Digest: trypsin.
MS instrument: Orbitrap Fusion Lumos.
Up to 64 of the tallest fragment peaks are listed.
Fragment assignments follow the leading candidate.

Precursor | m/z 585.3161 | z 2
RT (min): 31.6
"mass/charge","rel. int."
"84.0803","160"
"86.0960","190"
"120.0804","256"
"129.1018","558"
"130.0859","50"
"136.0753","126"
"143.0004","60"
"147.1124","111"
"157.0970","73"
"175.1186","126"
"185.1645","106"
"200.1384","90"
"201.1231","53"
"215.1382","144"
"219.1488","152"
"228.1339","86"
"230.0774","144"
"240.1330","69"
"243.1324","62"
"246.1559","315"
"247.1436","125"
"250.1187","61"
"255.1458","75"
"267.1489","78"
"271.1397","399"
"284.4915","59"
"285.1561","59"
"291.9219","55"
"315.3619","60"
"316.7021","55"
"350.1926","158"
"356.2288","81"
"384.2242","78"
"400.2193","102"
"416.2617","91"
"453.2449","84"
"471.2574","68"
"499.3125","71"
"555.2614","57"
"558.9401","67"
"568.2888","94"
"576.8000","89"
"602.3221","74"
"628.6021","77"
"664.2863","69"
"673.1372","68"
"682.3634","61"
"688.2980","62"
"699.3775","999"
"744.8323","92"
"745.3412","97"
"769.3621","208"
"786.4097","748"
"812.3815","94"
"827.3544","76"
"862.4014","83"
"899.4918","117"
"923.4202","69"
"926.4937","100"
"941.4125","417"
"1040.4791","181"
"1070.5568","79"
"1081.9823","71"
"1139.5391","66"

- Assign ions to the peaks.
  y6 (699.3775), y7 (786.4097), a2 (129.1018), b3 (271.1397), L/I immonium (86.0960), y6²⁺ (350.1926), y1 (175.1186), y8 (899.4918), y3 (416.2617), int(NL-CO) (200.1384), precursor-NH3²⁺ (576.8000), int(NL) (228.1339), b5-H2O (453.2449), a4 (356.2288), y10 (1070.5568), b4 (384.2242), y5 (602.3221), b2 (157.0970), b5 (471.2574), int(GNL) (285.1561), int(LS) (201.1231)

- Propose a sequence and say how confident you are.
  VGNLSPADLQR (confident)

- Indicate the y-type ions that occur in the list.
  y1, y3, y5, y6, y7, y8 and y10.